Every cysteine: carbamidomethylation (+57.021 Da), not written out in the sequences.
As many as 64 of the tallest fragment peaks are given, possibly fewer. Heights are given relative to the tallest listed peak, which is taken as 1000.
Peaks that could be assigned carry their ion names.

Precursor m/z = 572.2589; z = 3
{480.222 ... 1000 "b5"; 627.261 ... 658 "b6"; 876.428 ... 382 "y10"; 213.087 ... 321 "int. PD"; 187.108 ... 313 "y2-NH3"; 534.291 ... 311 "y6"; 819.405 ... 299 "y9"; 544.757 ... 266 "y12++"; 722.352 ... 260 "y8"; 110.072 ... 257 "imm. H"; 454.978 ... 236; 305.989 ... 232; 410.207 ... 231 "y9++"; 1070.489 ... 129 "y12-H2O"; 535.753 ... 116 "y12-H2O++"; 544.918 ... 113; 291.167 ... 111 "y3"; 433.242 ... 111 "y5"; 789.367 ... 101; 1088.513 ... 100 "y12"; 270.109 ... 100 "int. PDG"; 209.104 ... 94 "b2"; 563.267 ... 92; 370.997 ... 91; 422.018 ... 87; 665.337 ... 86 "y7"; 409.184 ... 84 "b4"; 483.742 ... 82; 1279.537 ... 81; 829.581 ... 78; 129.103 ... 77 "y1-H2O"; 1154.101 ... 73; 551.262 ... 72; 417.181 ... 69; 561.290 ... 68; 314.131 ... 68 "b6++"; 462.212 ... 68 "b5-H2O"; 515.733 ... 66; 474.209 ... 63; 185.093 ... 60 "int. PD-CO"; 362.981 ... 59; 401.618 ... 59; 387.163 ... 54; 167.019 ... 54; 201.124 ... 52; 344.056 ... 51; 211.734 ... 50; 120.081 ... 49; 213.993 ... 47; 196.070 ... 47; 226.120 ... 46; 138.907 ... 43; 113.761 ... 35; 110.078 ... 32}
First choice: HAAEAM(+15.99)PDGPGMTAASGK
How sure: 0.99
Not ruled out: none close
Mods: oxidation on M6; Calculated monoisotopic mass: 1713.7451 Da; Error: +5.7 ppm; Share of listed intensity explained: 71%; Bonds covered: 11 of 17; Source protein: Protein ripply2 (RIPPLY2, Q5TAB7); Residues: 54-71; Order not shown by the fragments: H1-A2, A3-E4, P7-D8, S16-K18

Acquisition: The sample was prepared from Homo sapiens. The data were collected using HCD fragmentation.